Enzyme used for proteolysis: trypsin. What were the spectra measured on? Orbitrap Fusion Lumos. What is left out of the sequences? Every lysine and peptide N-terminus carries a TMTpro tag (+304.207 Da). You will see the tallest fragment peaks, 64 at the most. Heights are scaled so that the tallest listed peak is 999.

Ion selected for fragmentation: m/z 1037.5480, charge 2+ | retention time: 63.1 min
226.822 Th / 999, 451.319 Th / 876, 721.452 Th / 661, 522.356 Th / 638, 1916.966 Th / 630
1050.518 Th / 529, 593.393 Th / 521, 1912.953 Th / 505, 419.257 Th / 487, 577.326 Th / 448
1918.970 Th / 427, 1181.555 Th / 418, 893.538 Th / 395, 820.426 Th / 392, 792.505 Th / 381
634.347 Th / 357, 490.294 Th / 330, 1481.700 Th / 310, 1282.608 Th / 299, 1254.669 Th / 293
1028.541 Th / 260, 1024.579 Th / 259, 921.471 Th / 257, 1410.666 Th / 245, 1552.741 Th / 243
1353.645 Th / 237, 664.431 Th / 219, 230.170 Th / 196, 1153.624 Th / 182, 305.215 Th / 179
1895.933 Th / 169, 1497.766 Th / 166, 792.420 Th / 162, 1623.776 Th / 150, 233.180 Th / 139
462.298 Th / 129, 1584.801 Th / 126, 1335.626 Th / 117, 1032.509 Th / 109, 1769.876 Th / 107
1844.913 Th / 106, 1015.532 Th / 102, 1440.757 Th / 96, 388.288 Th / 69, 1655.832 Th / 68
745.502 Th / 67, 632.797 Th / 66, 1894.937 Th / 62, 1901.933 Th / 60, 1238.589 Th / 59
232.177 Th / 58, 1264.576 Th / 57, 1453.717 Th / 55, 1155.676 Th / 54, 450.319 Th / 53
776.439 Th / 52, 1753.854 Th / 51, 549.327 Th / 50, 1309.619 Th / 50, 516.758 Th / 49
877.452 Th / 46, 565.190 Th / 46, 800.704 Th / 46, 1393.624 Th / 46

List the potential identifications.
1. NASGWTEMTAGAAAK | 99%

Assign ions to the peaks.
{"451.319": "y1", "721.452": "y5", "522.356": "y2", "1050.518": "b7", "593.393": "y3", "419.257": "b1", "577.326": "b3", "1181.555": "b8", "893.538": "y7", "820.426": "b5", "634.347": "b4", "490.294": "b2", "1481.700": "b12", "1282.608": "b9", "1254.669": "y10", "1028.541": "precursor-H2O++", "1024.579": "y8", "921.471": "b6", "1410.666": "b11", "1552.741": "b13", "1353.645": "b10", "664.431": "y4", "1153.624": "y9", "305.215": "cleaved tag", "1497.766": "y12", "1623.776": "b14", "462.298": "a2", "1584.801": "y13", "1335.626": "b10-H2O", "1032.509": "b7-H2O", "1440.757": "y11", "1655.832": "y14", "549.327": "a3"}

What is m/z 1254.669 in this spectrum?
The ion y10 accounts for m/z 1254.669: the last 10 residues (TEMTAGAAAK), charge 1+.

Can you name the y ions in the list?
y1, y2, y3, y4, y5, y7, y8, y9, y10, y11, y12, y13 and y14.

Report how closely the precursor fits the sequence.
A theoretical m/z of 1037.5478 puts the error at +0.2 ppm.